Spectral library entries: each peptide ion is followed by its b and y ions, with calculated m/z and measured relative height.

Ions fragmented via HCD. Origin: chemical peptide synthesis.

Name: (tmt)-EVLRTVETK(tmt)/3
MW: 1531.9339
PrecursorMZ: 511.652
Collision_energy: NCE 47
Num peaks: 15
359.213 839 b1
364.237 160 b4++
376.276 719 y1
414.761 30 b5++
458.281 999 b2
464.295 30 b6++
477.323 669 y2
528.816 90 b7++
538.337 70 y7++
571.365 450 b3
579.340 30 b8++
587.871 130 y8++
606.366 519 y3
705.434 150 y4
806.482 130 y5

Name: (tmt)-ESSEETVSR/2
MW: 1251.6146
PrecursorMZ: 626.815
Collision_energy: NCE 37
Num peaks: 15
175.119 779 y1
262.151 160 y2
359.213 340 b1
446.245 110 b2
462.267 330 y4
533.277 120 b3
591.310 310 y5
662.319 569 b4
720.352 120 y6
791.362 999 b5
807.384 120 y7
892.410 809 b6
894.416 689 y8
991.478 200 b7
1078.510 470 b8

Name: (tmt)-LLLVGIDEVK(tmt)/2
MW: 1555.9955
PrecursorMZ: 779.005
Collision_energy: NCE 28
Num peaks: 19
343.254 599 b1
376.276 490 y1
456.338 679 b2
475.344 280 y2
494.797 20 y7++
569.422 879 b3
604.387 589 y3
668.491 999 b4
719.414 360 y4
725.512 220 b5
832.498 170 y5
838.596 220 b6
889.519 879 y6
953.623 380 b7
988.588 480 y7
1082.666 160 b8
1101.672 320 y8
1181.734 110 b9
1214.756 260 y9

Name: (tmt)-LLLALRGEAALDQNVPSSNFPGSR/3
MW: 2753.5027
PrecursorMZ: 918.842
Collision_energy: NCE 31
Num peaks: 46
175.119 40 y1
343.254 100 b1
416.225 120 y4
455.326 50 b6++
456.338 60 b2
474.730 150 y9++
524.265 20 y10++
548.358 90 b8++
563.294 40 y5
569.422 40 b3
583.877 30 b9++
619.395 50 b10++
640.460 30 b4
675.937 90 b11++
677.337 20 y6
733.451 999 b12++
753.544 20 b5
764.369 30 y7
797.480 180 b13++
851.401 50 y8
854.501 709 b14++
904.036 739 b15++
948.453 959 y9
996.078 20 b17++
1001.490 10 y19++
1039.594 10 b18++
1047.522 80 y10
1058.032 20 y20++
1093.551 50 y21++
1095.709 10 b8
1096.615 60 b19++
1150.093 90 y22++
1161.565 80 y11
1166.746 10 b9
1170.150 90 b20++
1206.635 140 y23++
1237.783 20 b10
1289.623 370 y12
1350.867 30 b11
1404.650 50 y13
1465.894 40 b12
1517.734 10 y14
1593.953 10 b13
1659.808 20 y16
1807.064 50 b15
1845.873 20 y18

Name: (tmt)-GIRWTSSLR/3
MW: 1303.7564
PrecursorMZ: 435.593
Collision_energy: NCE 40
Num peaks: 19
175.119 999 y1
278.692 230 b3++
287.192 360 b1
288.203 130 y2
371.732 20 b4++
375.235 170 y3
400.276 310 b2
422.256 50 b5++
453.251 20 y7++
462.267 460 y4
465.772 100 b6++
509.288 130 b7++
509.793 100 y8++
556.377 20 b3
563.315 519 y5
749.394 340 y6
930.536 30 b6
1017.568 20 b7
1018.579 20 y8

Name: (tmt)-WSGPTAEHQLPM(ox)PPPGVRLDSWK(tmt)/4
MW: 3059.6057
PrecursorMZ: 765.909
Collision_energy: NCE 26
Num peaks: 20
548.275 60 b8++
575.650 30 y13+++
612.304 230 b9++
649.387 20 y3
668.846 180 b10++
692.401 20 y10++
701.717 20 y16+++
740.927 170 y11++
744.731 30 y17+++
766.407 999 b19+++
790.890 30 b12++
814.445 10 y12++
829.441 10 b6
862.971 340 y13++
919.513 50 y14++
958.483 70 b7
983.543 20 y15++
1095.542 20 b8
1223.601 10 b9
1336.685 20 b10

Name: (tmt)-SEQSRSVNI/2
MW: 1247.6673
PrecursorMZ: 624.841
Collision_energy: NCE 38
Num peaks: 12
246.145 500 y2
317.202 333 b1
409.222 666 b5++
446.245 666 b2
452.738 500 b6++
502.272 166 b7++
559.294 999 b8++
574.303 666 b3
661.335 333 b4
675.378 166 y6
803.437 166 y7
932.480 333 y8

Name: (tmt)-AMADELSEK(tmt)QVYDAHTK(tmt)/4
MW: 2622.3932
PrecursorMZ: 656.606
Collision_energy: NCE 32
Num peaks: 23
307.695 400 y3++
343.213 599 y4++
376.276 799 y1
477.323 999 y2
482.258 67 y6++
503.285 67 b3
614.382 266 y3
618.312 266 b4
669.370 133 y13+++
685.419 133 y4
707.712 67 y14+++
716.366 133 b15+++
717.389 266 b9++
747.354 333 b5
750.049 133 b16+++
781.418 333 b10++
800.446 133 y5
830.953 200 b11++
860.439 67 b6
882.488 133 y11++
963.510 133 y6
969.998 733 b13++
1005.516 333 b14++

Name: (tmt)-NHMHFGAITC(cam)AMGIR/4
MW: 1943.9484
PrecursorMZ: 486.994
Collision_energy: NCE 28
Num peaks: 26
175.119 80 y1
238.636 40 y4++
274.155 10 y5++
288.203 20 y2
318.492 10 b6+++
342.171 10 b7+++
345.224 460 y3
354.170 50 y6++
375.189 90 b4++
379.866 30 b8+++
404.694 30 y7++
413.548 70 b9+++
448.724 90 b5++
476.265 529 y4
477.234 210 b6++
481.272 40 b2
512.753 999 b7++
547.302 480 y5
569.295 380 b8++
612.313 60 b3
619.819 100 b9++
699.834 80 b10++
707.333 230 y6
735.353 80 b11++
749.371 30 b4
808.380 40 y7

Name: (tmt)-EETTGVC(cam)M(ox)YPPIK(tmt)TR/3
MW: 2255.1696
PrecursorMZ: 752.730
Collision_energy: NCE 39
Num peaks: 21
175.119 240 y1
276.167 80 y2
317.216 20 y3++
359.213 290 b1
373.758 10 y4++
422.284 150 y5++
470.811 969 y6++
488.255 300 b2
552.342 150 y7++
589.303 240 b3
633.424 70 y3
690.351 270 b4
705.875 10 y9++
746.509 40 y4
747.372 999 b5
843.561 400 y5
846.441 609 b6
940.614 859 y6
1006.471 220 b7
1103.677 90 y7
1153.507 30 b8

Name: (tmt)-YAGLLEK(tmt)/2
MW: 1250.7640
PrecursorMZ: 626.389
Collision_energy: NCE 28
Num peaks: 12
376.276 759 y1
393.234 769 b1
464.271 480 b2
505.318 490 y2
521.292 400 b3
618.402 549 y3
634.376 679 b4
731.486 180 y4
747.460 450 b5
788.508 659 y5
859.545 999 y6
876.503 549 b6

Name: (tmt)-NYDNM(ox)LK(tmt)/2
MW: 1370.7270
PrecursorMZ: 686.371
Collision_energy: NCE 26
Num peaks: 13
344.213 270 b1
376.276 300 y1
489.360 110 y2
507.276 120 b2
514.768 30 y6++
622.303 999 b3
636.395 50 y3
736.346 50 b4
750.438 519 y4
865.465 80 y5
883.382 30 b5
996.466 70 b6
1028.528 70 y6

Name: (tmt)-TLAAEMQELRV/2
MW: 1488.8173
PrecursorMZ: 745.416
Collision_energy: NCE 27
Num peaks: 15
274.187 140 y2
331.218 559 b1
387.271 999 y3
444.302 410 b2
515.339 370 b3
586.376 190 b4
686.876 470 b10++
715.419 729 b5
775.413 420 y6
846.459 200 b6
974.518 180 b7
975.493 320 y8
1046.530 290 y9
1103.560 659 b8
1159.614 220 y10